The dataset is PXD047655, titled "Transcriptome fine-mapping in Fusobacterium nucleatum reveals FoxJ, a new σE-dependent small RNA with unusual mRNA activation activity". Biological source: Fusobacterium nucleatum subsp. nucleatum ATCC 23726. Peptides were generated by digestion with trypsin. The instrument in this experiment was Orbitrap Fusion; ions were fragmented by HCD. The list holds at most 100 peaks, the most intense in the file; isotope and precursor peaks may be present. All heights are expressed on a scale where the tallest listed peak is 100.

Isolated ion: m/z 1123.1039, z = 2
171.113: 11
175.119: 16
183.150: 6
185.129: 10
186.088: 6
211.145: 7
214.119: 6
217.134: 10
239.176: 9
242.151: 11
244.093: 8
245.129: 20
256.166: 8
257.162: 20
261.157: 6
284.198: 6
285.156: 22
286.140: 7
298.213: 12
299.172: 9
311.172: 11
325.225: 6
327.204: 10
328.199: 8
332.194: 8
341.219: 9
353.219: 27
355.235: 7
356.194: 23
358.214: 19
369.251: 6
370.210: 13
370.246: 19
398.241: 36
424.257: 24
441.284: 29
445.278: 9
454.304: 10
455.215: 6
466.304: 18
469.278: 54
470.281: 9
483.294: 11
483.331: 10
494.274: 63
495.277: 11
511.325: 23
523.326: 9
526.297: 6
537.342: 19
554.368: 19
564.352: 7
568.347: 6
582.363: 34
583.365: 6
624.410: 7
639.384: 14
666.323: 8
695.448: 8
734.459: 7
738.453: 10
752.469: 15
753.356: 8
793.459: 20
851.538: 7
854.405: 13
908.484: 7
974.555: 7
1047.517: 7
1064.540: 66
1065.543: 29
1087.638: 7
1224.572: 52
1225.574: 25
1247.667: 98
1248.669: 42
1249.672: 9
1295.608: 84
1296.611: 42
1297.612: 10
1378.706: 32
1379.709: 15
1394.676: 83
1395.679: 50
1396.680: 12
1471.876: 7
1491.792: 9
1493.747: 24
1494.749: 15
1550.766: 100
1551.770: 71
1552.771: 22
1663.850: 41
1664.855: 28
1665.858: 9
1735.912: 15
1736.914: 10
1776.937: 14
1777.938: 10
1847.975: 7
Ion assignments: 175.119 y1, 494.274 y4, 666.323 y6, 753.356 y7, 854.405 y8, 1064.540 y10, 1224.572 y11, 1295.608 y12, 1394.676 y13, 1493.747 y14, 1550.766 y15, 1663.850 y16, 1776.937 y17, 1847.975 y18, 214.119 b3, 285.156 b4, 398.241 b5, 469.278 b6, 582.363 b7, 695.448 b8, 752.469 b9, 851.538 b10, 1047.517 y10-NH3, 564.352 b7-H2O, 734.459 b9-H2O, 257.162 a4, 370.246 a5, 441.284 a6, 554.368 a7, 171.113 int(LG), 183.150 int(PI-CO), 185.129 int(AL), 186.088 int(GGA), 211.145 int(PI), 242.151 int(GAL), 256.166 int(ALA), 284.198 int(LLG), 298.213 int(LAL), 299.172 int(GGAL), 327.204 int(GVVA), 355.235 int(ALLG), 369.251 int(ALAL), 470.281 b6 13C, 495.277 y4 13C, 583.365 b7 13C, 1065.543 y10 13C, 1225.574 y11 13C, 1296.611 y12 13C, 1297.612 y12 13C2, 1395.679 y13 13C, 1396.680 y13 13C2, 1494.749 y14 13C, 1551.770 y15 13C, 1552.771 y15 13C2, 1664.855 y16 13C, 1665.858 y16 13C2, 1777.938 y17 13C
Call: VGGALALLGVVAC(cam)PITSGDTAFR [0.90]
Mods: carbamidomethylation on C13 | Mass error: -0.2 ppm | Explained intensity: 67% | Bond coverage: 16 of 22 | Neutral mass: 2244.193 Da | Residues the ladder does not order: V1-G3, P14-I15, G18-D19, T20-F22